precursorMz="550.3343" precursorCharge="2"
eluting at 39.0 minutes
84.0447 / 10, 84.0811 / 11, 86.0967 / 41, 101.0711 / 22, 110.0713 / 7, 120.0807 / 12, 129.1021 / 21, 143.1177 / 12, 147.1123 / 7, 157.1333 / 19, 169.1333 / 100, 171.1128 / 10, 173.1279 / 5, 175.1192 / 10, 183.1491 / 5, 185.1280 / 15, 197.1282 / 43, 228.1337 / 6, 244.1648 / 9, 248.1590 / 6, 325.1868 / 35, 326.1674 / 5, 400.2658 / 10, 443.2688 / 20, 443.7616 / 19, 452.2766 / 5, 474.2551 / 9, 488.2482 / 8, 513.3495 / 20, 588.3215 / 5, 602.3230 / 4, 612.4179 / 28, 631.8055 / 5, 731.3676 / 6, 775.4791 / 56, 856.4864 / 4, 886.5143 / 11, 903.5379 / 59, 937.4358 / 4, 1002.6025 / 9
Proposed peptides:
- PVQYVIRPK: 99%
Modifications: none
Theoretical neutral mass: 1098.6550 Da
Precursor error: -0.8 ppm
Neutral mass: 1098.654 Da
Peak assignments: imm Q-NH3 (84.0447) | imm K-NH3 (84.0811) | imm L/I (86.0967) | imm Q (101.0711) | y1-H2O (129.1021) | y1 (147.1123) | a2 (169.1333) | b2 (197.1282) | internal-VQ (228.1337) | y2 (244.1648) | b3 (325.1868) | y3 (400.2658) | y7-NH3^2 (443.7616) | y7^2 (452.2766) | b4 (488.2482) | y4 (513.3495) | y5 (612.4179) | y6 (775.4791) | y7-NH3 (886.5143) | y7 (903.5379) | y8 (1002.6025)

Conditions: Sample from Maribacter sp. MAR_2009_72. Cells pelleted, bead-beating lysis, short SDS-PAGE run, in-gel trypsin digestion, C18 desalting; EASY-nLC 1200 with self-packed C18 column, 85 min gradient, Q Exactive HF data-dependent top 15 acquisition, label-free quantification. Digestion was done with trypsin. The spectra come from Q Exactive HF, and fragmentation was by HCD.